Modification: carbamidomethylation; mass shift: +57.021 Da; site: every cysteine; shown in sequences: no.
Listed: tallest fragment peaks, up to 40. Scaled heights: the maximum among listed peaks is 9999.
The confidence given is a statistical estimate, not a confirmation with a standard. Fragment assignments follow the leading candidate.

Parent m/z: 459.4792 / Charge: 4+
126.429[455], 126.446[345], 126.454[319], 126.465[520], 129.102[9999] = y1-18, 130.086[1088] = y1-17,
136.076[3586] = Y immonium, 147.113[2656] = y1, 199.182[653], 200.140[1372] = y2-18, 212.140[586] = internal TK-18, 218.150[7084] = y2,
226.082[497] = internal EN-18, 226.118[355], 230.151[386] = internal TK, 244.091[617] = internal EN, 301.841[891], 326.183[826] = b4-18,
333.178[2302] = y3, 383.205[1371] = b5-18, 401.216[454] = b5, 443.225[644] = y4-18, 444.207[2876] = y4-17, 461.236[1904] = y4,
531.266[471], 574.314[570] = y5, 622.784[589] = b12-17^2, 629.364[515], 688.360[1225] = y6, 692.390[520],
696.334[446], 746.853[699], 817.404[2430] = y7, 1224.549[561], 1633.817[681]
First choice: GGTKGPNYDKENIQDAK
How sure: 99%
Other contenders: none
Formula: C77H123N23O29 | Calculated monoisotopic mass: 1833.8857 Da | Precursor mass error: +1.1 ppm | Protein: Phospho-2-dehydro-3-deoxyheptonate aldolase (SMACR_03269, A0A8S9A1B4) | Protein positions: 241-257 | Protein's organism: Sordaria macrospora | Stretches of unproven order: G1-G5, P6-K10

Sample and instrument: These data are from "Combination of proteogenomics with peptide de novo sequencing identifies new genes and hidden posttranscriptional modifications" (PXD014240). The sample under study is from Sordaria macrospora. Proteolytic enzyme: trypsin.